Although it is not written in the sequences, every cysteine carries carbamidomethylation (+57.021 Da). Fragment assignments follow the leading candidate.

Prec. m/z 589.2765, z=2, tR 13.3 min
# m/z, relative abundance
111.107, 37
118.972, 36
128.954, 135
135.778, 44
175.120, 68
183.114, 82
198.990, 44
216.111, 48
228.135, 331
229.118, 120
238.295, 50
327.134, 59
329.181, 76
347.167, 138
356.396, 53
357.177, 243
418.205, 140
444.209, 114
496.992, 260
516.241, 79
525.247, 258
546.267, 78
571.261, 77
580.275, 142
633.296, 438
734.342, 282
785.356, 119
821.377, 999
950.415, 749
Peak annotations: y1 at 175.120, y3 at 347.167, y4 at 418.205, y5 at 546.267, y6 at 633.296, y7 at 734.342, y8 at 821.377, y9 at 950.415, y10^2 at 525.247, b3 at 228.135, b4 at 357.177, b5 at 444.209, y10-H2O^2 at 516.241, a4 at 329.181, p-H2O^2 at 580.275, int. VE at 229.118
Best match: GAVESTSQAGDR
Probability: 99%
Calculated monoisotopic mass: 1176.5371 Da; Mass error: +1.1 ppm; Intensity explained: 80%; Bond coverage: 9 of 11; Protein: Protein kinase C and casein kinase substrate in neurons protein 1 (PACSIN1, Q9BY11); Residues: 333-344; Taxon: Homo sapiens; Residues whose order the peaks leave open: G1-A2, G10-D11

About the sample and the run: The specimen is from Homo sapiens. MS/MS fragmentation: HCD.